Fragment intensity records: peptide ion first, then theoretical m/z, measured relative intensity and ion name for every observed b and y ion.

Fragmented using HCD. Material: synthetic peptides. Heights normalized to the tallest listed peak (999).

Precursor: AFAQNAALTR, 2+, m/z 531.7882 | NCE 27
(175.1190, 60) y1;
(219.1128, 639) b2;
(276.1666, 140) y2;
(290.1499, 180) b3;
(387.2169, 120) y7²⁺;
(389.2507, 170) y3;
(418.2085, 50) b4;
(422.7354, 210) y8²⁺;
(460.2878, 360) y4;
(496.2696, 110) y9²⁺;
(531.3250, 310) y5;
(532.2514, 50) b5;
(603.2885, 30) b6;
(645.3679, 799) y6;
(674.3256, 10) b7;
(773.4265, 509) y7;
(844.4636, 999) y8

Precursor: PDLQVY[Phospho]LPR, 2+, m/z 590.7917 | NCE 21
(175.1190, 20) y1;
(213.0870, 539) b2;
(272.1717, 230) y2;
(326.1711, 579) b3;
(385.2558, 140) y3;
(428.2098, 20) y6²⁺;
(454.2296, 619) b4;
(484.7519, 260) y7²⁺;
(542.2654, 10) y8²⁺;
(553.2980, 529) b5;
(628.2855, 959) y4;
(727.3539, 999) y5;
(796.3277, 110) b6;
(855.4124, 320) y6;
(909.4117, 150) b7;
(968.4965, 420) y7;
(1083.5234, 180) y8

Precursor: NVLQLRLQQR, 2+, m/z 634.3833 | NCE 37
(175.1190, 589) y1;
(214.1186, 999) b2;
(303.1775, 110) y2;
(327.2027, 260) b3;
(350.7143, 30) y5²⁺;
(407.2563, 60) y6²⁺;
(431.2361, 120) y3;
(455.2613, 60) b4;
(471.2856, 60) y7²⁺;
(527.8276, 140) y8²⁺;
(544.3202, 320) y4;
(568.3453, 10) b5;
(577.3618, 80) y9²⁺;
(700.4213, 20) y5;
(724.4464, 120) b6;
(813.5054, 30) y6;
(837.5305, 40) b7;
(941.5639, 50) y7;
(965.5891, 130) b8;
(1054.6479, 70) y8;
(1093.6477, 150) b9

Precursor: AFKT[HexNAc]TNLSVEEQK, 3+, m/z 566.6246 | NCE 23
(147.1128, 100) y1;
(275.1714, 220) y2;
(347.2078, 200) b3;
(404.2140, 90) y3;
(533.2566, 350) y4;
(632.3250, 410) y5;
(712.3512, 90) b11²⁺;
(719.3570, 999) y6;
(740.3805, 310) y11²⁺;
(832.4411, 210) y7;
(946.4840, 90) y8;
(1047.5317, 330) y9

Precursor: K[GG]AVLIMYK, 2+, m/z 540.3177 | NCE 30
(147.1128, 999) y1;
(310.1761, 579) y2;
(314.1823, 180) b2;
(413.2507, 230) b3;
(441.2166, 509) y3;
(554.3007, 270) y4;
(639.4188, 380) b5;
(667.3848, 350) y5;
(766.4532, 579) y6;
(770.4593, 320) b6;
(837.4903, 290) y7

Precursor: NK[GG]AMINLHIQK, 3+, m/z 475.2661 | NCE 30
(147.1128, 999) y1;
(275.1714, 200) y2;
(357.1881, 310) b2;
(376.7243, 140) y6²⁺;
(388.2554, 270) y3;
(428.2252, 130) b3;
(433.2664, 200) y7²⁺;
(498.7866, 260) y8²⁺;
(525.3143, 370) y4;
(534.3051, 539) y9²⁺;
(559.2657, 160) b4;
(638.3984, 200) y5;
(655.3741, 220) y10²⁺;
(672.3497, 140) b5;
(752.4413, 539) y6;
(865.5254, 370) y7

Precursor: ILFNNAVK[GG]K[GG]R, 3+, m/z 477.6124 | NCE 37
(175.1190, 340) y1;
(227.1754, 200) b2;
(330.2010, 30) y3²⁺;
(379.7352, 50) y4²⁺;
(415.2538, 80) y5²⁺;
(417.2568, 370) y2;
(472.2752, 90) y6²⁺;
(488.2867, 10) b4;
(529.2967, 50) y7²⁺;
(602.8309, 70) y8²⁺;
(659.3947, 999) y3;
(758.4631, 819) y4;
(829.5002, 589) y5;
(943.5432, 519) y6;
(1057.5861, 270) y7;
(1204.6545, 20) y8